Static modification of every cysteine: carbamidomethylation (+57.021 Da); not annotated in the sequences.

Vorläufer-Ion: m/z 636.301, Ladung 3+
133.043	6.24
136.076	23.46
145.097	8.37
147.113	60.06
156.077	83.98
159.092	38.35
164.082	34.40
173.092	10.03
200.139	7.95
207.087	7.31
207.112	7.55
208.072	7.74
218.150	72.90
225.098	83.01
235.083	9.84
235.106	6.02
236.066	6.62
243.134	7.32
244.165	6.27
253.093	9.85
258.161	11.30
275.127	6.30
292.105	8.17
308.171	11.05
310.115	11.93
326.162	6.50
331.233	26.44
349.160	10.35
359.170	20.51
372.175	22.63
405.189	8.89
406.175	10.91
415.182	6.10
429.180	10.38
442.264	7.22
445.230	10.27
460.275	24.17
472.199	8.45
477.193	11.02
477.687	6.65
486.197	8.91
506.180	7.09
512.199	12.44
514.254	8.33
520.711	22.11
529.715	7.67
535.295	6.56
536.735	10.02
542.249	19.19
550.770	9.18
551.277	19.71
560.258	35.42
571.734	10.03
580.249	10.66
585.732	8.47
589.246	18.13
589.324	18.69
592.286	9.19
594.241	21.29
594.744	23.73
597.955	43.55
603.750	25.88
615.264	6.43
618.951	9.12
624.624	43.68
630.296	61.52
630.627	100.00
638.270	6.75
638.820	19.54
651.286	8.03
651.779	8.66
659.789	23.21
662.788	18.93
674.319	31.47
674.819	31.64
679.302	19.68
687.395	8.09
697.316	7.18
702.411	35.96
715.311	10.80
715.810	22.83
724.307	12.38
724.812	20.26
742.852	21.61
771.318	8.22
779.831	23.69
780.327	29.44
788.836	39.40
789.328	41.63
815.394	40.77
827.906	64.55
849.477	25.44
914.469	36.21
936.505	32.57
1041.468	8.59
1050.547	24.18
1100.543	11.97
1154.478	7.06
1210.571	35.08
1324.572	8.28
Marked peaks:
147.113: y1 +K
218.150: y2 +A
331.233: y3 +L
460.275: y4 +E
589.324: y5 +E
702.411: y6 +L
849.477: y7 +F
936.505: y8 +S
1050.547: y9 +N
1210.571: y10 +C
674.319: y11^2 +H
742.852: y12^2 +H
827.906: y14^2 +GL
597.955: y15^3 +H
253.093: b2 +N[Deamidated]H
310.115: b3 +G
560.258: b5 +LH
697.316: b6 +H
349.160: b6^2
429.180: b7^2 +C
486.197: b8^2 +N
529.715: b9^2 +S
659.789: b11^2 +FL
724.307: b12^2 +E
788.836: b13^2 +E
200.139: y2-H2O
442.264: y4-H2O
235.083: b2-H2O
236.066: b2-NH3
292.105: b3-H2O
405.189: b4-H2O
406.175: b4-NH3
542.249: b5-H2O
679.302: b6-H2O
477.193: b8-H2O^2
477.687: b8-NH3^2
520.711: b9-H2O^2
594.241: b10-H2O^2
594.744: b10-NH3^2
651.286: b11-NH3^2
715.311: b12-H2O^2
715.810: b12-NH3^2
779.831: b13-H2O^2
780.327: b13-NH3^2
225.098: a2
630.296: p-H2O^3
630.627: p-NH3^3
207.112: int SF-CO
235.106: int SF
243.134: int LE
275.127: int HH
308.171: int HGL
372.175: int LEE
445.230: int HGLH
133.043: immonium C(cam)
674.819: y11^2 isotope
724.812: b12^2 isotope
Putative peptide: N[Deamidated]HGLHHCNSFLEELAK
Confidence in the match: firm, 99%
Formula: C82H123N25O26S
Calculated mass: 1905.8792 Da
Intensity explained: 65%
From protein: Nck-associated protein 1-like (NCKAP1L, P55160)
Position in protein: 592-607
Protein's organism: Homo sapiens
Order not fixed by the main ion series: none

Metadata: Taxonomy: Homo sapiens. Sample conditions: material: peripheral blood mononuclear cell nuclear extract; treatment: none (nuclear proteome); extract: nuclear extract, FASP digest; method: label-free, SAX fractionation; fraction: SAX pH 5. Peptides were generated by digestion with trypsin. Which fragmentation method? HCD.